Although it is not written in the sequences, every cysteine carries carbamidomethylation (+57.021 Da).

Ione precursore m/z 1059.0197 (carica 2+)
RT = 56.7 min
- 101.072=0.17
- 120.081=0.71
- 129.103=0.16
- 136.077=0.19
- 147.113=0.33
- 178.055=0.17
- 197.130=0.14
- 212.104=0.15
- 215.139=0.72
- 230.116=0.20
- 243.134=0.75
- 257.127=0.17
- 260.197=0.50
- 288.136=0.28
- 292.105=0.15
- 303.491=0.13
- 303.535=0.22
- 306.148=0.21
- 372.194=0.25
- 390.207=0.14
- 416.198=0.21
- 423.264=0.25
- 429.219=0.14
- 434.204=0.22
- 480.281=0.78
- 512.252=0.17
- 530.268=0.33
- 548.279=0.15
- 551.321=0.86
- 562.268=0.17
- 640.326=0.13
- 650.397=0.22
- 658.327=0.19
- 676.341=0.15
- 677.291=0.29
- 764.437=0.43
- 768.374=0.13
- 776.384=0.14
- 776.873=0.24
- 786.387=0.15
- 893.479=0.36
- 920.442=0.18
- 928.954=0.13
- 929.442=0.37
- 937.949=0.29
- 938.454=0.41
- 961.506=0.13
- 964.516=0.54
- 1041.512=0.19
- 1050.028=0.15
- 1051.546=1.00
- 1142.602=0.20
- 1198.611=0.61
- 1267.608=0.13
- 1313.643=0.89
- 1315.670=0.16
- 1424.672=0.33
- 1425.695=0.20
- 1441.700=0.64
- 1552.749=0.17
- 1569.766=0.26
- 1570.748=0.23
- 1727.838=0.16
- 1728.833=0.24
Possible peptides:
* EIFGTQQDFSAENVAGYLK [secure, 99%]
Mods: none; Chemical formula: C95H141N23O32; Precursor error: +6.4 ppm; Matched intensity: 83%; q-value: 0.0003; Source protein: SPFH domain-containing protein (KB449_36050, A0ABT6TU78); Neutral mass: 2116.025 Da
Peak identities: immonium Q (101.072) | immonium F (120.081) | y1-H2O (129.103) | immonium Y (136.077) | y1 (147.113) | internal TQ-H2O (212.104) | a2 (215.139) | internal TQ (230.116) | b2 (243.134) | internal QQ (257.127) | y2 (260.197) | internal FGT-H2O (288.136) | internal FGT (306.148) | b3-H2O (372.194) | b3 (390.207) | y3 (423.264) | b4-H2O (429.219) | internal FGTQ (434.204) | y4 (480.281) | b5-H2O (530.268) | b5 (548.279) | y5 (551.321) | y6 (650.397) | b6-H2O (658.327) | b6 (676.341) | y7 (764.437) | y14-H2O^2 (776.384) | y14-NH3^2 (776.873) | b7-H2O (786.387) | y8 (893.479) | y17-H2O^2 (928.954) | y17-NH3^2 (929.442) | y17^2 (937.949) | y17^2 M+1 (938.454) | y9 (964.516) | precursor-H2O^2 (1050.028) | y10 (1051.546) | y11 (1198.611) | y12 (1313.643) | y13-NH3 (1424.672) | y13 (1441.700) | y14-NH3 (1552.749) | y14 (1569.766) | y16 (1727.838) | y16 M+1 (1728.833)

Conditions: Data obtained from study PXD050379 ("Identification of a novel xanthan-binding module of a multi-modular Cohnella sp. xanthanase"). Species: Cohnella sp. The enzyme used for digestion was trypsin. MS/MS on Q Exactive HF, fragmentation by HCD.